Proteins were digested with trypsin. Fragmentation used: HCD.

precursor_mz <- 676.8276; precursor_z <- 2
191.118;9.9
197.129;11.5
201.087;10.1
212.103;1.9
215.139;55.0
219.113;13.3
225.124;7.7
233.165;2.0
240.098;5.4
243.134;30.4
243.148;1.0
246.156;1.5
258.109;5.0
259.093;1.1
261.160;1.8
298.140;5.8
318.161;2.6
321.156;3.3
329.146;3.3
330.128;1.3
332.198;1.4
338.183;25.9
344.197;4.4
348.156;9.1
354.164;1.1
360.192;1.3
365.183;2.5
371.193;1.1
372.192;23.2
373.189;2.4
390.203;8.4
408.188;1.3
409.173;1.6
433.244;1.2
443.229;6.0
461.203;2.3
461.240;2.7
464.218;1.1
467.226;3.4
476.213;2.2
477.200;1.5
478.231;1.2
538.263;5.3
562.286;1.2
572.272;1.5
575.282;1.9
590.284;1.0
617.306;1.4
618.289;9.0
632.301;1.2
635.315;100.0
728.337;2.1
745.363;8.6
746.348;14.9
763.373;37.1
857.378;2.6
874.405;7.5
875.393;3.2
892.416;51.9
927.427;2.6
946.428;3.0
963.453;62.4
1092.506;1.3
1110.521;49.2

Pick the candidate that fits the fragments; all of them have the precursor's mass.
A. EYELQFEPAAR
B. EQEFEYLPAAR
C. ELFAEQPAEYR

Answer: C

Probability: 0.99
What each peak is: 338.183 = y2 +YR; 467.226 = y3 +E; 538.263 = y4 +A; 635.315 = y5 +P; 318.161 = y5 2+; 763.373 = y6 +Q; 892.416 = y7 +E; 963.453 = y8 +A; 1110.521 = y9 +F; 243.134 = b2 +EL; 390.203 = b3 +F; 461.240 = b4 +A; 590.284 = b5 +E; 321.156 = y2-NH3; 617.306 = y5-H2O; 618.289 = y5-NH3; 745.363 = y6-H2O; 746.348 = y6-NH3; 373.189 = y6-H2O 2+; 874.405 = y7-H2O; 875.393 = y7-NH3; 946.428 = y8-NH3; 1092.506 = y9-H2O; 225.124 = b2-H2O; 372.192 = b3-H2O; 443.229 = b4-H2O; 572.272 = b5-H2O; 215.139 = a2; 433.244 = a4; 562.286 = a5; 191.118 = internal-FA-CO; 201.087 = internal-AE; 219.113 = internal-FA; 233.165 = internal-LF-CO; 240.098 = internal-EQ-H2O; 258.109 = internal-EQ; 261.160 = internal-LF; 298.140 = internal-PAE; 329.146 = internal-AEQ; 332.198 = internal-LFA; 348.156 = internal-FAE; 461.203 = internal-PAEY; 476.213 = internal-FAEQ